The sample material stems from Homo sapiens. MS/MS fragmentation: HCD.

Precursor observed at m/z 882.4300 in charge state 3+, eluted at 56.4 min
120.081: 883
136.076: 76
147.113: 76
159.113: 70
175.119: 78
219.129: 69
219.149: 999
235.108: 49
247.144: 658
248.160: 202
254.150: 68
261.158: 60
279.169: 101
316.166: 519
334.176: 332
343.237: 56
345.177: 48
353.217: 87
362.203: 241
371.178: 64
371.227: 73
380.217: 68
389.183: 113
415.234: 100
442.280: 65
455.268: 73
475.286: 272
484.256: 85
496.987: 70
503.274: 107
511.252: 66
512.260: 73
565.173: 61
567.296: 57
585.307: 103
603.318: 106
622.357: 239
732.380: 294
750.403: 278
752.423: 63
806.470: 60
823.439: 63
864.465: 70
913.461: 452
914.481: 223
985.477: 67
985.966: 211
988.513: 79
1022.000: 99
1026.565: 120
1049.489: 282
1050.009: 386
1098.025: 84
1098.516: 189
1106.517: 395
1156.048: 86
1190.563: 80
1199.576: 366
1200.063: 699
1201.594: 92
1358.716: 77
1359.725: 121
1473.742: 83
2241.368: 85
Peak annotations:
147.113 → y1
248.160 → y2
362.203 → y3
475.286 → y4
622.357 → y5
750.403 → y6
1026.565 → y8
1358.716 → y11
1473.742 → y12
1156.048 → y20(2+)
235.108 → b2
334.176 → b3
732.380 → b7
345.177 → y3-17
316.166 → b3-18
1190.563 → b21-17(2+)
120.081 → immonium F
136.076 → immonium Y
1359.725 → y11 M+1
ID: FSVNGARGNHMDFGQLYQFLNTK isolated at M+1, 0.90
Mods: none | Theoretical neutral mass: 2643.2652 Da | Explained intensity: 35% | Cleavages seen: 12 of 22 | Protein: RWD domain-containing protein 2B (RWDD2B, P57060) | Protein positions: 282-304 | Precursor neutral mass: 2644.268 Da (M+1 peak) | Order taken from the database: F1-S2, N4-R7, G8-M11, F13-Q15, L16-Y17